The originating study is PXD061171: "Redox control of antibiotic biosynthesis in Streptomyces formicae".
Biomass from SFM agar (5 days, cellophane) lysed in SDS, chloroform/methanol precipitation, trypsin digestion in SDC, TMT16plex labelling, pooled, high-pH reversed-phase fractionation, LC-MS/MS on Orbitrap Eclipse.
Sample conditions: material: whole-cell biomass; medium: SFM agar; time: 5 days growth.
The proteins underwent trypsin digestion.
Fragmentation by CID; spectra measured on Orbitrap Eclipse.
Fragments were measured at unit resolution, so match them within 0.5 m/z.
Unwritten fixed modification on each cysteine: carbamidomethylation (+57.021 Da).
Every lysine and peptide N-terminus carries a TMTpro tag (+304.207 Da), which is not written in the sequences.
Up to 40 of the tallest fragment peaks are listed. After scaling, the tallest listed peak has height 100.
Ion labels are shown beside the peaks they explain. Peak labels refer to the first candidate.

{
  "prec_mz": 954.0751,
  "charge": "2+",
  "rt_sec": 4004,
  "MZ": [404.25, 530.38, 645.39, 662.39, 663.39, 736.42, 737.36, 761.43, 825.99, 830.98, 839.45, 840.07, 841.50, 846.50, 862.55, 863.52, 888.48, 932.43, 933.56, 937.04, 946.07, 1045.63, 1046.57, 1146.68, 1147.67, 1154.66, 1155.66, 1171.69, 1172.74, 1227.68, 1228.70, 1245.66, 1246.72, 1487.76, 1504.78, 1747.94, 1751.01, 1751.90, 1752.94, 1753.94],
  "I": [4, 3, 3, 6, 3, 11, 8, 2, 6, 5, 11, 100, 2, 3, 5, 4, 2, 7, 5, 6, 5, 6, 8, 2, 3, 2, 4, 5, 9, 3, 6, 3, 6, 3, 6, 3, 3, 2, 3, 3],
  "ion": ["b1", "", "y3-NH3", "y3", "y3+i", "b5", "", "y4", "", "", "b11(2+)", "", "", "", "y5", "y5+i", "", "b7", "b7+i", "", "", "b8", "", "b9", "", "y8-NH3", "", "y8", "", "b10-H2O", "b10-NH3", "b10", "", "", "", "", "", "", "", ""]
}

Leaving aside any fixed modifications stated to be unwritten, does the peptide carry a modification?
No, nothing to report.

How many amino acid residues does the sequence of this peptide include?
Its length is 13 residues.

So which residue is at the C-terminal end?
N, that is, asparagine.

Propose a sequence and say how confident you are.
VSSGTPVITVKPN
Confidence in the match: 0.99
Alternatives: -

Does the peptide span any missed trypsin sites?
It has none.

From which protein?
Electron transfer flavoprotein, alpha subunit (KY5_0896c, A0A291Q368), residues 142 to 154.

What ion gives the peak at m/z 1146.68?
Identity of m/z 1146.68: b9 - the first 9 residues (VSSGTPVIT), charge 1+.

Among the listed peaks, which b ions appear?
b1, b5, b7, b8, b9, b10 and b11.